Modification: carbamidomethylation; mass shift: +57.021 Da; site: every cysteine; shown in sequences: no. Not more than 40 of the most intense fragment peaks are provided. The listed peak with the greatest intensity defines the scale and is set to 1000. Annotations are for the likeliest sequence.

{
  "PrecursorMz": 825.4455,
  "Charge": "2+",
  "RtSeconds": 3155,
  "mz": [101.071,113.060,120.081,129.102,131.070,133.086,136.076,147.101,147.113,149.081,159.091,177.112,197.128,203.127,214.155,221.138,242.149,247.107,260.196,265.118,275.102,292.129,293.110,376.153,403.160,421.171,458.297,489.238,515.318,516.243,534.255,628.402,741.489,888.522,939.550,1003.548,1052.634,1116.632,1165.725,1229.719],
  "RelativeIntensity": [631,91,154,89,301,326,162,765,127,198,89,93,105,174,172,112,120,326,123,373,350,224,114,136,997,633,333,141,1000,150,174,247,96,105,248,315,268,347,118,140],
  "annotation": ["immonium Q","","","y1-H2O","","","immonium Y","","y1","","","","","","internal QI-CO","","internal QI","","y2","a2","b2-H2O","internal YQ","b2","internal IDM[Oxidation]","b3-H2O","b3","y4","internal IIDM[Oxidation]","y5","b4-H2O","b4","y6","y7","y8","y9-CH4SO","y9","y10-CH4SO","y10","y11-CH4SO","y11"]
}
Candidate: EYQIIDM[Oxidation]LIGPTLK
Certainty: 99%
Other possibilities: none in contention
Molecular formula: C75H124N16O23S | Precursor error: +1.1 ppm | Intensity explained: 74% | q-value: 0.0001 | Measured neutral mass: 1648.876 Da | Order not fixed by the main ion series: E1-Y2, P11-T12

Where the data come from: Species sampled: Arabidopsis thaliana. Conditions of this sample: material: anthers; time: flower stage 12-15; genotype: QQS overexpression (35S:QQS-GFP); extract: anti-GFP immunoprecipitation. Protease: trypsin. Recorded with HCD fragmentation (instrument: LTQ).